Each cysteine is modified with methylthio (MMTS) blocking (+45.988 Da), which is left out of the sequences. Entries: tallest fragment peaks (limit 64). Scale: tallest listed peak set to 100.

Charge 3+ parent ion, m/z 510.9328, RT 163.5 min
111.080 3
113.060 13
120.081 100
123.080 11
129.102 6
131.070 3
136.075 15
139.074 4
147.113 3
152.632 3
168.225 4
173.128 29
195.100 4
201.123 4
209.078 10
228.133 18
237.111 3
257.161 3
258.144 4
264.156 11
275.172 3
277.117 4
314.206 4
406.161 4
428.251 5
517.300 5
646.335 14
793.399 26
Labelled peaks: 120.081 -> imm. F; 129.102 -> y1-H2O; 136.075 -> imm. Y; 147.113 -> y1; 173.128 -> a2; 201.123 -> b2; 228.133 -> int. IN; 257.161 -> y2-H2O; 258.144 -> y2-NH3; 275.172 -> y2; 277.117 -> int. FE; 314.206 -> b3; 406.161 -> int. FEE; 428.251 -> b4; 517.300 -> y4; 646.335 -> y5; 793.399 -> y6
Call: SIINYFFEELQK - 99%
Mods: none; Calculated mass: 1529.7766 Da; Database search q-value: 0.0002; Source protein: Nuclear cap-binding protein complex subunit 1 (STO1, P34160); Organism: Saccharomyces cerevisiae; Order not fixed by the main ion series: S1-I2, Y5-F6, E9-L10

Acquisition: The sample originates from Saccharomyces cerevisiae. The sample: material: whole cell lysate, affinity pulldown eluate; medium: YPD; time: mid-exponential phase. The peptides result from digestion with trypsin. The instrument was Q Exactive.